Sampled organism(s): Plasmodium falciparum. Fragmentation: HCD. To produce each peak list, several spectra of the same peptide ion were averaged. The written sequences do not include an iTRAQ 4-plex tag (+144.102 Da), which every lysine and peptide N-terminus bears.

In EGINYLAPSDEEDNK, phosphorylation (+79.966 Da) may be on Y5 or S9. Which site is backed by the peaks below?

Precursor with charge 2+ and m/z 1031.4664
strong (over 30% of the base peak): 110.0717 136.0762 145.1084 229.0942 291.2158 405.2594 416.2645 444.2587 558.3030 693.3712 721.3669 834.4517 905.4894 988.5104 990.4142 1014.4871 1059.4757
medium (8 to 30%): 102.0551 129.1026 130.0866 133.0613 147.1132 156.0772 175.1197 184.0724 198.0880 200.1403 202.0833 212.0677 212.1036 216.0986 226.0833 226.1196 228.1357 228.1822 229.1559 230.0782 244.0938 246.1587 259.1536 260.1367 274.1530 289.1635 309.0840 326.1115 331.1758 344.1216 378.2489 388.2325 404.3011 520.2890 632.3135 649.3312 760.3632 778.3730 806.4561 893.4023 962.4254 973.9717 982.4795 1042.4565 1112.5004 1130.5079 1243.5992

Putting the modification on S9 matches b5 at 721.3669, b6 at 834.4517 and b7 at 905.4894; putting it on Y5 does not. The position is S9, as in EGINYLAPS(ph)DEEDNK.

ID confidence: 99%
Fragment assignments: imm(E) at 102.0551; imm(Y) at 136.0762; cleaved tag at 145.1084; int IN-CO at 200.1403; int DN-CO at 202.0833; int IN at 228.1357; int DN at 230.0782; a1 at 246.1587; b1 at 274.1530; y1 at 291.2158; b2 at 331.1758; y2-NH3 at 388.2325; y2 at 405.2594; a3 at 416.2645; b3 at 444.2587; y3 at 520.2890; b4 at 558.3030; y4 at 649.3312; a5 at 693.3712; b5 at 721.3669; y5-H2O at 760.3632; y5 at 778.3730; a6 at 806.4561; b6 at 834.4517; y6 at 893.4023; b7 at 905.4894; y7-H3PO4 at 962.4254; precursor-H3PO4^2 at 982.4795; y8-H3PO4 at 1059.4757; y9-H3PO4 at 1130.5079; y10-H3PO4 at 1243.5992